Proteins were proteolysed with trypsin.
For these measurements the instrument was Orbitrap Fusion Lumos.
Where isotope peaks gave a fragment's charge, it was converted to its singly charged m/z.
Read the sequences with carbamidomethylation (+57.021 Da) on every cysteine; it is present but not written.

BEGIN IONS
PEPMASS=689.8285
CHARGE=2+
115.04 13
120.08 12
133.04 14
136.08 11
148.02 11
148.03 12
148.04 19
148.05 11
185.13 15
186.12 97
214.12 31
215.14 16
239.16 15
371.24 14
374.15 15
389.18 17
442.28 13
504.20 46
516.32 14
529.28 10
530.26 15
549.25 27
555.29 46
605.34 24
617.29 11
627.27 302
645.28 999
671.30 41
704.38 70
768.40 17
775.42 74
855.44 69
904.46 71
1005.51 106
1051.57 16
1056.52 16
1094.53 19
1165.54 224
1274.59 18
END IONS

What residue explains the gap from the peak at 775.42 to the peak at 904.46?
The peaks are 129.04 apart, matching glutamate (E) with residue mass 129.04.

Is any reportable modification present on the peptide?
Reportable modification: yes; a heavy SILAC label on R12.

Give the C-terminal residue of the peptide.
R (arginine).

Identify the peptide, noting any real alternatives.
NVCTEAGMFAIR[+10.0083] (99%)

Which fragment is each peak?
1165.54,y10
1005.51,y9
186.12,a2
775.42,y7
904.46,y8
704.38,y6
214.12,b2
185.13,y1
374.15,b3
516.32,y4
133.04,imm C(cam)
120.08,imm F

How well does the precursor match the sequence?
The error is +1.1 ppm relative to the theoretical m/z of 689.8277.